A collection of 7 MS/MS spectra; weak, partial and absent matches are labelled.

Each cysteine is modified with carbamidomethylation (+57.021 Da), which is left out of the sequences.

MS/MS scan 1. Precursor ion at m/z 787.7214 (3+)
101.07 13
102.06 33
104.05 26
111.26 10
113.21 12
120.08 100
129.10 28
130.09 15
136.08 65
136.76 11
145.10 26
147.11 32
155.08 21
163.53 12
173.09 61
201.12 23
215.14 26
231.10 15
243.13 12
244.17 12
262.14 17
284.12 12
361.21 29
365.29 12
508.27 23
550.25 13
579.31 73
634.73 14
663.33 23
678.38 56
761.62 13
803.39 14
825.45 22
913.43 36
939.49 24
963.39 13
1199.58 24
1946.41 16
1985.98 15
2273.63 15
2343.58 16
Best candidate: unidentified

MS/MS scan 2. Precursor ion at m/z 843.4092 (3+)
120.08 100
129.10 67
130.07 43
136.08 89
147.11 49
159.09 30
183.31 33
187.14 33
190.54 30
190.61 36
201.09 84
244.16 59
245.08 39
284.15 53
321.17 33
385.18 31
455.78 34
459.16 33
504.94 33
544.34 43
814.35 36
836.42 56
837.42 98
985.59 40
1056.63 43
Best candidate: GDEEFHVVDEADEATLQVLNAVK (60%)
Marked peaks: 147.11 y1; 544.34 y5; 985.59 y9; 1056.63 y10; 814.35 b7; 129.10 y1-H2O; 837.42 precursor-H2O 3+; 120.08 F immonium

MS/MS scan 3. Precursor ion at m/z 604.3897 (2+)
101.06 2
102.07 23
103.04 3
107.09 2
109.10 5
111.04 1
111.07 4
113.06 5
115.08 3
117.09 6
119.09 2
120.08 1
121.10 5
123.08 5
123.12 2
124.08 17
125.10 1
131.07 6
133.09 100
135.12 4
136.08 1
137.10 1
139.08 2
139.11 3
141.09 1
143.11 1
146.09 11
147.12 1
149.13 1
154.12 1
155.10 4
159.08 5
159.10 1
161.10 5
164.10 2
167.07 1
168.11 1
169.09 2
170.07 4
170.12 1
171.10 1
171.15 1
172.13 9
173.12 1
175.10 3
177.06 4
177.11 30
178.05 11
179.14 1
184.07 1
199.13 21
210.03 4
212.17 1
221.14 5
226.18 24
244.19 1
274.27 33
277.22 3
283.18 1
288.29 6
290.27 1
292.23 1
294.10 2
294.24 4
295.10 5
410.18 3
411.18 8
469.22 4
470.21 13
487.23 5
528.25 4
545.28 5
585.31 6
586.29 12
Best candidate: no peptide assigned

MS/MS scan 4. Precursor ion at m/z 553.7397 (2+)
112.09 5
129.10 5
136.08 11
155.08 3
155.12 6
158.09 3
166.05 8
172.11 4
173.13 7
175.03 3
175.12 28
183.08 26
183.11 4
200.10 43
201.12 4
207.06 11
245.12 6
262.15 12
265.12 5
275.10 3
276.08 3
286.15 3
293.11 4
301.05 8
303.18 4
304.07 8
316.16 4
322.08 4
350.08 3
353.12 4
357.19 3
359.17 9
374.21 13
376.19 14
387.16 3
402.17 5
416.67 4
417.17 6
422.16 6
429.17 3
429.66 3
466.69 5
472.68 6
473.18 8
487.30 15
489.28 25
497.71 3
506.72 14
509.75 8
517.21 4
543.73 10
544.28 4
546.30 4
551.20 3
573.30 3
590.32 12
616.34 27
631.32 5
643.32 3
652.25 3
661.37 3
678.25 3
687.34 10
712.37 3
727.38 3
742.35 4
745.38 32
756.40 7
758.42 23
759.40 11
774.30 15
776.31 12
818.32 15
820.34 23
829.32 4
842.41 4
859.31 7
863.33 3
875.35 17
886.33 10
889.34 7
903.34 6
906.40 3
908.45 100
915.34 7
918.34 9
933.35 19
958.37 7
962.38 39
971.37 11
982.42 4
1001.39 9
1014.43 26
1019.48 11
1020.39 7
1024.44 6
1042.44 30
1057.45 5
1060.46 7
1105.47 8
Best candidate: none found

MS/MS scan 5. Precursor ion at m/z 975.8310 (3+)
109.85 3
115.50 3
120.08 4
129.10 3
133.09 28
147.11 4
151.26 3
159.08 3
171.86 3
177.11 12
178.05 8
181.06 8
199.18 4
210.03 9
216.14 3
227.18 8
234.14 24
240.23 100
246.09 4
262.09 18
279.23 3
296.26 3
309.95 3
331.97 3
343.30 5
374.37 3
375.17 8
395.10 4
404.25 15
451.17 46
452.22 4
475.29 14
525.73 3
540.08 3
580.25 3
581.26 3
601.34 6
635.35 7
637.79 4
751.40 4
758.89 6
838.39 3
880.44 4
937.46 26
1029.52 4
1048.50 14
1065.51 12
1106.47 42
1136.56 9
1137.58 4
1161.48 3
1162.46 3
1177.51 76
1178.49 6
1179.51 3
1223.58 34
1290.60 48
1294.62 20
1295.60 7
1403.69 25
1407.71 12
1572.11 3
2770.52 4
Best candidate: not identified

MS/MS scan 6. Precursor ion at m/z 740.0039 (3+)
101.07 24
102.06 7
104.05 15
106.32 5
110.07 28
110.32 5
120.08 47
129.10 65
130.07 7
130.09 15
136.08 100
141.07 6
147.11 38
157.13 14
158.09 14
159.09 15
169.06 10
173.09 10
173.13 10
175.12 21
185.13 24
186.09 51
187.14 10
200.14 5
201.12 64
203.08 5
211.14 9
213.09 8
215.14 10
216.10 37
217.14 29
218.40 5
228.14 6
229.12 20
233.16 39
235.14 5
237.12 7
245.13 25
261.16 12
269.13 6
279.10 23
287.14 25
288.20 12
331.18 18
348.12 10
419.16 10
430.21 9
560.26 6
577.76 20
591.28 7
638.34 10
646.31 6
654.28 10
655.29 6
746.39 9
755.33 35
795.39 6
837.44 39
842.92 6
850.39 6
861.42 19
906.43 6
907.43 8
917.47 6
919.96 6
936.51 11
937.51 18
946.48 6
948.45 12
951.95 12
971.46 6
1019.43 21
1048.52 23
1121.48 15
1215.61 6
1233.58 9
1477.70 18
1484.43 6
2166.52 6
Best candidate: unassigned

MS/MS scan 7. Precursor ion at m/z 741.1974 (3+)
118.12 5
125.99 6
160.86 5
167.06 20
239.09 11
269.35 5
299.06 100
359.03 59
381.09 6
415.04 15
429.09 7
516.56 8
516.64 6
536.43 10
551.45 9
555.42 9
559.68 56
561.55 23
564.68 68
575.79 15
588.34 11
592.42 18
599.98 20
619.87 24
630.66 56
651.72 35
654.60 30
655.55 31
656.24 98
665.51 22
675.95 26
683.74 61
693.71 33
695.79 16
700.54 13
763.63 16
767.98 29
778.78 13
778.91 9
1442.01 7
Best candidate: none found

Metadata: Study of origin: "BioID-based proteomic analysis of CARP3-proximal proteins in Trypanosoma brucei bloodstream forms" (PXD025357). This one is from Trypanosoma brucei. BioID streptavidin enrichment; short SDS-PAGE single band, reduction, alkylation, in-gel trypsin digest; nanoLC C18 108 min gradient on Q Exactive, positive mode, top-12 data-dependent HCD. The digest was prepared with trypsin. MS used: Q Exactive. Processing: isotope clusters collapsed and converted to charge 1; other peaks left as measured.